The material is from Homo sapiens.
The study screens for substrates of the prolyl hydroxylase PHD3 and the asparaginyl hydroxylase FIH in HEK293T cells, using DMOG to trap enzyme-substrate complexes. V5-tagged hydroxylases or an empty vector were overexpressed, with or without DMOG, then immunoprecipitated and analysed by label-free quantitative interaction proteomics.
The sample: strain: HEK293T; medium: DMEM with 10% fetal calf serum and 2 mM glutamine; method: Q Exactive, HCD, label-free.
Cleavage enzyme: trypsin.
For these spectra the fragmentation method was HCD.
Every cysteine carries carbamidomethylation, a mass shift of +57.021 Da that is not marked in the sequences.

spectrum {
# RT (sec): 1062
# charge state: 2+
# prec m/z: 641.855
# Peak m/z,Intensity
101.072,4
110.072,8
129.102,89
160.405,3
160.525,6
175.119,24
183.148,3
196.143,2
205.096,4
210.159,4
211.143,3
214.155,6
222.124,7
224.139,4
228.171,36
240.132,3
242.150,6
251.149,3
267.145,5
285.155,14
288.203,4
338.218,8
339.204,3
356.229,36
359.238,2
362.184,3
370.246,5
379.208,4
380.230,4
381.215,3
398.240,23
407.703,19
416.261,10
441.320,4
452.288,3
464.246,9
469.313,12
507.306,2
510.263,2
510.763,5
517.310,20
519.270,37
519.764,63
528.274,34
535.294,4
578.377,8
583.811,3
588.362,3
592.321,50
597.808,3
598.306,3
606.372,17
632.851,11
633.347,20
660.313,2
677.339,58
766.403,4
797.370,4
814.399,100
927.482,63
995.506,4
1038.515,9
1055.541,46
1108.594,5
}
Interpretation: VKQLHCTGALR (prob. 99%)
PTMs: only the fixed ones
Formula: C54H95N19O15S
Calculated monoisotopic mass: 1281.6976 Da
Bonds covered: 10 of 10
From protein: Prolyl hydroxylase EGLN3 (EGLN3, Q9H6Z9)
Taxon: Homo sapiens
Measured neutral mass: 1281.695 Da
Order taken from the database: none
Matched peaks: imm. Q 101.07, imm. H 110.07, y1 175.12, b2-H2O 210.16, b2-NH3 211.14, QL-CO internal 214.16, b2 228.17, QL internal 242.15, LH internal 251.15, y2 288.20, b3-H2O 338.22, b3-NH3 339.20, b3 356.23, y3 359.24, KQL internal 370.25, QLH internal 379.21, y7 2+ 407.70, y4 416.26, a4 441.32, b4-NH3 452.29, y8 2+ 464.25, b4 469.31, KQLH internal 507.31, y5 517.31, y9-H2O 2+ 519.27, y9-NH3 2+ 519.76, y9 2+ 528.27, a5 578.38, y10-NH3 2+ 583.81, b5-H2O 588.36, y10 2+ 592.32, b5 606.37, precursor-H2O 2+ 632.85, precursor-NH3 2+ 633.35, y6-NH3 660.31, y6 677.34, b6 766.40, y7-NH3 797.37, y7 814.40, y8 927.48, b9 995.51, y9-NH3 1038.52, y9 1055.54, b10 1108.59